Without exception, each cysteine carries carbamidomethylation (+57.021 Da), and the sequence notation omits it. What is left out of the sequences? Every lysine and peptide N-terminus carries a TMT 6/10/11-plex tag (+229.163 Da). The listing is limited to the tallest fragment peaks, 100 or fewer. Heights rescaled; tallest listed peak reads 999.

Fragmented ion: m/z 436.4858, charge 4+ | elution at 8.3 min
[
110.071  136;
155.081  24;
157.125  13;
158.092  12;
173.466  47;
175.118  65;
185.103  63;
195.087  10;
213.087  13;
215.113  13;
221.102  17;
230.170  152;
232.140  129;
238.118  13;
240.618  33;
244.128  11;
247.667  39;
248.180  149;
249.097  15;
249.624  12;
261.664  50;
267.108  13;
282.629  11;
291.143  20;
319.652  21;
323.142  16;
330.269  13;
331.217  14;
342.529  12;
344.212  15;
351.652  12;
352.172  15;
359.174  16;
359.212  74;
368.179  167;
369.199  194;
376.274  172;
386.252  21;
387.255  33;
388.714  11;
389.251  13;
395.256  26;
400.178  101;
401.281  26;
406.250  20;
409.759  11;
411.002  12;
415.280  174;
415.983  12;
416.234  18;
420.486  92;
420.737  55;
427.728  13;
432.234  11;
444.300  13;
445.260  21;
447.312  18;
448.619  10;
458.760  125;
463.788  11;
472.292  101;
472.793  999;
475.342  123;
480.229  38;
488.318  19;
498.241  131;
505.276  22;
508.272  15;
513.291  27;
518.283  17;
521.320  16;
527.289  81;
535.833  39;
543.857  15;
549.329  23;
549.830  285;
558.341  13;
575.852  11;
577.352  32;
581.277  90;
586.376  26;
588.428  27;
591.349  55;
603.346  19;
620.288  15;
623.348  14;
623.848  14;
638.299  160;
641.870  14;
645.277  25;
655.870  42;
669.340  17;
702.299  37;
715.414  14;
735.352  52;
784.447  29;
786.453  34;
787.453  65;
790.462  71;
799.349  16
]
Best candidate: ELKDPGM(+15.99)EHGR
Confidence: confident
Monoisotopic mass: 1741.9187 Da; Matched intensity: 67%; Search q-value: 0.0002
Peak identities: 472.79 b(4)++ | 549.83 b(6)++ | 369.20 y(3) | 415.28 b(3)++ | 368.18 y(7)-CH4SO++ | 638.30 y(6)-CH4SO | 230.17 whole tag | 110.07 Imm-H | 498.24 y(4) | 232.14 y(2) | 472.29 b(2) | 400.18 y(7)++ | 420.49 prec-CH4SO++++ | 581.28 y(5)-CH4SO | 359.21 b(1) | 175.12 y(1) | 185.10 y(3)++ | 420.74 prec-CH4SO++++ isotope | 735.35 y(7)-CH4SO | 480.23 y(4)-H2O | 702.30 y(6) | 240.62 y(4)-H2O++ | 586.38 int(LKD) | 645.28 y(5) | 155.08 int(PG) | 319.65 y(6)-CH4SO++ | 291.14 y(5)-CH4SO++ | 323.14 y(5)++ | 799.35 y(7) | 521.32 b(5)++ | 249.10 int(EH-H2O) | 352.17 y(3)-NH3 | 331.22 a(1) | 623.85 b(7)++ isotope | 623.35 b(7)++ | 444.30 a(2) | 215.11 y(2)-NH3 | 267.11 int(EH) | 213.09 int(DP) | 158.09 y(1)-NH3 | 249.62 y(4)++ | 351.65 y(6)++ | 463.79 b(4)-H2O++ | 432.23 prec-NH3++++ | 195.09 int(HG)

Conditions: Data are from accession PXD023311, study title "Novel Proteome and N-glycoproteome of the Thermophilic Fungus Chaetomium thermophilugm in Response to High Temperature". The analysed material came from Thermochaetoides thermophila. Sample details: strain: CGMCC 3.17990; material: mycelium; medium: CCM medium; time: 3 days growth; temperature: 30, 50 and 55 °C mixed in one TMT set; fraction: 9. The protease used was trypsin. Instrument used: Q Exactive Plus. Fragmentation used: HCD.